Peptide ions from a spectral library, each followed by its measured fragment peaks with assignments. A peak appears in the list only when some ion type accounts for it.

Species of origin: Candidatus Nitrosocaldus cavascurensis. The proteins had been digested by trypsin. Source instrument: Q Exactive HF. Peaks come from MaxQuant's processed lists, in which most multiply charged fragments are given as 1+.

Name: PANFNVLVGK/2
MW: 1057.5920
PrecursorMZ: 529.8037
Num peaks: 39
84.081 203 immonium K-17
86.097 690 immonium L/I
87.055 48 immonium N
120.081 98 immonium F
129.102 343 y1-18
130.086 103 y1-17
141.102 999 a2
147.113 295 y1
169.097 711 b2
185.164 69 internal-VL-28
186.124 195 y2-18
187.107 62 y2-17
204.134 836 y2
213.159 60 internal-VL
214.118 60 internal-NV
262.119 133 internal-NF
283.140 352 b3
303.202 451 y3
327.203 80 internal-NVL
361.186 94 internal-FNV
376.162 98 internal-NFN
402.214 112 a4
416.286 311 y4
430.208 86 b4
474.269 57 internal-FNVL
475.228 178 internal-NFNV
515.355 90 y5
527.224 88 b5-17
544.251 187 b5
615.322 61 a6
626.294 169 b6-17
629.397 203 y6
643.319 369 b6
739.379 86 b7-17
756.401 115 b7
776.465 209 y7
873.476 45 y8-17
890.508 538 y8
961.546 533 y9
Certainty: 0.99

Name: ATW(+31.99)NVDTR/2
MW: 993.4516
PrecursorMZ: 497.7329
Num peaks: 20
72.081 47 immonium V
74.061 163 immonium T
145.097 336 a2
155.081 119 b2-18
158.092 38 y1-17
173.092 215 b2
175.119 192 y1
259.140 27 y2-17
276.167 999 y2
320.124 50 internal-TW(+31.99)
333.120 39 internal-W(+31.99)N
373.150 59 b3-18
391.162 29 b3
391.193 288 y3
490.261 169 y4
587.279 70 y5-17
604.305 569 y5
805.347 201 y6-17
822.373 397 y6
923.419 58 y7
Certainty: 0.90